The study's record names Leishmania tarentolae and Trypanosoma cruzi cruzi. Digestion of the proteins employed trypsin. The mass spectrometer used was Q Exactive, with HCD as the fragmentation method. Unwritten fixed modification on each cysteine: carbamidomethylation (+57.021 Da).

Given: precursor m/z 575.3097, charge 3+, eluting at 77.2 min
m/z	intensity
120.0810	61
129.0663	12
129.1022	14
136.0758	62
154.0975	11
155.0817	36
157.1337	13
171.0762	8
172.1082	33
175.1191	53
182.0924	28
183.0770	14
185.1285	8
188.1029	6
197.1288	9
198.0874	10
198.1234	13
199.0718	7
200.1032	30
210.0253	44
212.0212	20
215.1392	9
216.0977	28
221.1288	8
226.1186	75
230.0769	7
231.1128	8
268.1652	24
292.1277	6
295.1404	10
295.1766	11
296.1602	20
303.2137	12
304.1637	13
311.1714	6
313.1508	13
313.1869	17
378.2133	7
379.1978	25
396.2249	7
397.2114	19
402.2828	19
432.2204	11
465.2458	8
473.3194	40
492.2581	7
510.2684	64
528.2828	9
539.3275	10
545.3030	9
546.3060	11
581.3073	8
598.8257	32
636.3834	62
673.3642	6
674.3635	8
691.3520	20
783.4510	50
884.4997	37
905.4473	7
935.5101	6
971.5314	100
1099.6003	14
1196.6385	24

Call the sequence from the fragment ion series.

Neutral precursor mass: 1722.907 Da, from m/z 575.3097 at charge 3+.

y ions read from the C-terminal end; the starting point is water plus a proton (19.018):
y1 175.1191: +156.1013 = R
y2 303.2137: +128.0946 = K
y3 402.2828: +99.0691 = V
y4 473.3194: +71.0366 = A
y5 636.3834: +163.0640 = Y
y6 783.4510: +147.0676 = F
y7 884.4997: +101.0487 = T
y8 971.5314: +87.0317 = S
y9 1099.6003: +128.0689 = Q
y10 1196.6385: +97.0382 = P
Whole peptide (MH+) minus the last y ion: 527.28 = a gap that this step does not resolve

b-ion ladder, read starting at the N-terminus, from a single proton (1.007):
b2 200.1032: +199.0959 = perhaps A + Q (order unknown)
b3 313.1869: +113.0837 = L/I
b5 528.2828: +215.0959 = perhaps N + T, or Q + S (order unknown)

Partial sequence: <gap 199.0959>L<gap 215.0959>PQSTFYAVKR. Each L may be isoleucine.

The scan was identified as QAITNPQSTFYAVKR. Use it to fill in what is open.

Gap 199.0959 -> QA (199.096)
Gap 215.0959 -> TN (215.091)
Its calculated mass is 1722.905 Da, and the precursor gives 1722.907.

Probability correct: 99%
Ion assignments: 971.5314: y8, 226.1186: internal-PQ, 510.2684: b5-H2O, 636.3834: y5, 136.0758: imm Y, 120.0810: imm F, 175.1191: y1, 783.4510: y6, 473.3194: y4, 884.4997: y7, 172.1082: a2, 598.8257: y10(2+), 200.1032: b2, 216.0977: internal-TN, 182.0924: b2-H2O, 1196.6385: y10, 296.1602: b3-NH3, 397.2114: b4-NH3, 402.2828: y3, 313.1869: b3, 183.0770: b2-NH3, 1099.6003: y9, 198.1234: internal-PQ-CO, 313.1508: internal-TNP, 157.1337: internal-AI-CO, 303.2137: y2, 295.1766: b3-H2O, 295.1404: internal-TNP-H2O, 198.0874: internal-TN-H2O, 197.1288: internal-IT-H2O, 528.2828: b5, 215.1392: internal-IT, 185.1285: internal-AI, 396.2249: b4-H2O, 188.1029: internal-TN-CO